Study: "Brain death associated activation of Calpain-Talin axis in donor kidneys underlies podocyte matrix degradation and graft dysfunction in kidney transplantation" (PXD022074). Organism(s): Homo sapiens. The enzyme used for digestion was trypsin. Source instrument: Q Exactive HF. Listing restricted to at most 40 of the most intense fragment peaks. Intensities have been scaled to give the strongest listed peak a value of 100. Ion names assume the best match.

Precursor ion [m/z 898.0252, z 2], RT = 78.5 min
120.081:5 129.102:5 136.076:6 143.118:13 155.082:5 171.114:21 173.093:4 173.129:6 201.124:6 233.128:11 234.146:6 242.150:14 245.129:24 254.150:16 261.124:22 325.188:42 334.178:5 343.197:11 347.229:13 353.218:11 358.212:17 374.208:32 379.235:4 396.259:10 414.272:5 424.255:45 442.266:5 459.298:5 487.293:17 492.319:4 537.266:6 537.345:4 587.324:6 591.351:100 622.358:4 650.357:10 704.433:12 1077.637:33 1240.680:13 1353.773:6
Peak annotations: y2 234.146, y3 347.229, y5 591.351, y6 704.433, y9 1077.637, y11 1353.773, b2 171.114, b3 242.150, b4 343.197, b5 442.266, y1-H2O 129.102, b4-H2O 325.188, b5-H2O 424.255, b6-H2O 537.345, a2 143.118, a5 414.272, int AT-H2O 155.082, int AT 173.093, int TV-CO 173.129, int TV 201.124, int YP-CO 233.128, int PF 245.129, int YP 261.124, int LPF 358.212, int IYP 374.208, int PYLL 487.293, Imm-F 120.081, Imm-Y 136.076
Best hit: GLATVIYPYLLPFISK
Confidence in the match: 0.99
Modifications: none; Explained intensity: 84%; Backbone bonds with an ion: 9 of 15; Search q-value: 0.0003; Protein: E3 ubiquitin-protein ligase listerin (LTN1, O94822); Taxon: Homo sapiens; Observed mass: 1794.036 Da; Order not fixed by the main ion series: G1-L2, I6-Y7, P8-L10, P12-F13, S15-K16